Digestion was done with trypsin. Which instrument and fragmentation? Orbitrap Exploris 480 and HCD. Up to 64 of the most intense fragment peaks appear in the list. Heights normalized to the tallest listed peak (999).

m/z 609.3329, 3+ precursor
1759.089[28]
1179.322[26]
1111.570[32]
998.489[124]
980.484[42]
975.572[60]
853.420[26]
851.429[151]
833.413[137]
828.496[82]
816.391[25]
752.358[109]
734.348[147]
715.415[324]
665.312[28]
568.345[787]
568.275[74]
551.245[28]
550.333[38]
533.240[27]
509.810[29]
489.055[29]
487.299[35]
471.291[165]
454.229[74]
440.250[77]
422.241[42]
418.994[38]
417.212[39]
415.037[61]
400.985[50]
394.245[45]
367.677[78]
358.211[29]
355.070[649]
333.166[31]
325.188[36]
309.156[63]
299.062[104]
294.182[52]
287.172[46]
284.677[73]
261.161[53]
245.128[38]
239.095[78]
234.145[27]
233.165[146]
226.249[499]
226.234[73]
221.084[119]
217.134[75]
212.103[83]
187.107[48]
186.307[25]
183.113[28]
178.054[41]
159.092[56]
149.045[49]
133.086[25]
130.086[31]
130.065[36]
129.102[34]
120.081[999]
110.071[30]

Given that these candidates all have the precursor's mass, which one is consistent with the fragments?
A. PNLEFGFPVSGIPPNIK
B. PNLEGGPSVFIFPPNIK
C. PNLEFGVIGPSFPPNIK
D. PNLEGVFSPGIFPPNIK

B. b and y ions matched to peaks: 6 for A, 15 for B, 9 for C and 11 for D.

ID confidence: near certain
Peak labels: y4 471.291 | y5 568.345 | y5^2+ 284.677 | y6 715.415 | y6^2+ 358.211 | y7 828.496 | y8 975.572 | b2 212.103 | b3 325.188 | b4 454.229 | b6 568.275 | b8 752.358 | b9 851.429 | b10 998.489 | b11 1111.570 | y1-H2O 129.102 | y1-NH3 130.086 | b6-NH3 551.245 | b8-H2O 734.348 | b9-H2O 833.413 | b10-H2O 980.484 | int(SV) 187.107 | int(FP-CO) 217.134 | int(FI-CO) 233.165 | int(FP) 245.128 | int(FI) 261.161 | int(PPN) 309.156 | int(PPNI) 422.241 | Imm-F 120.081